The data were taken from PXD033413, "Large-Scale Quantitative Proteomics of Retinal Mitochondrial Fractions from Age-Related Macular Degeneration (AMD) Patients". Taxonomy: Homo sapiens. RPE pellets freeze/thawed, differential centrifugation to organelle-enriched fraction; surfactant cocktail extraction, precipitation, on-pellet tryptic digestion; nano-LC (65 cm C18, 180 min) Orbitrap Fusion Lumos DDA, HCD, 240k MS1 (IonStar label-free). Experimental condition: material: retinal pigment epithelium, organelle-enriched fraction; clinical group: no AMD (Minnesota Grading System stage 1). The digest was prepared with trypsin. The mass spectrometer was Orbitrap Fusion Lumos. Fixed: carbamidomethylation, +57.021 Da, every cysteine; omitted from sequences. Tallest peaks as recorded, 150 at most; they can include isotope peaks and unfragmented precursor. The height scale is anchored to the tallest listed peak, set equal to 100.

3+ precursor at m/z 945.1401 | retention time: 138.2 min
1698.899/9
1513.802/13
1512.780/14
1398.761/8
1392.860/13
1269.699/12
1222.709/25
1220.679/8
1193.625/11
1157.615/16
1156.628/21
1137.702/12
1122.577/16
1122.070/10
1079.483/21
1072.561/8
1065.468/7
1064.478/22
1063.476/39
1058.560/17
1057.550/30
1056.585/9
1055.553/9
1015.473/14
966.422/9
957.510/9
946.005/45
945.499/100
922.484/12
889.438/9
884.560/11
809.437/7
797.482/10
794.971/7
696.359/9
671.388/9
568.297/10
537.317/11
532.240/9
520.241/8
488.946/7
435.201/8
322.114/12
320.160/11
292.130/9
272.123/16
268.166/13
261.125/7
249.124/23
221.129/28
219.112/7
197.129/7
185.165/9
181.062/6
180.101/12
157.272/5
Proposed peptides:
* TFAEAAGSGETLSVDQLVTFLQHQQR (90%)
Modified residues: none; Elemental formula: C123H193N35O42; Calculated mass: 2832.4042 Da; Precursor error: -2.0 ppm; Share of listed intensity explained: 31%; Backbone bonds with an ion: 12 of 25; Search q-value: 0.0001; Protein match: 1-phosphatidylinositol 4,5-bisphosphate phosphodiesterase delta-1 (PLCD1, P51178); Location: 217-242; Protein's organism: Homo sapiens; Measured neutral mass: 2832.398 Da
Peak identities: [(221.129, "a2"), (249.124, "b2"), (272.123, "int AEA"), (320.160, "b3"), (520.241, "b5"), (568.297, "y4"), (696.359, "y5"), (809.437, "y6"), (1057.550, "y8"), (1058.560, "y8 isotope"), (1122.070, "y20++"), (1122.577, "y20++ isotope"), (1156.628, "y9"), (1157.615, "y21++"), (1269.699, "y10"), (1512.780, "y12"), (1698.899, "y14")]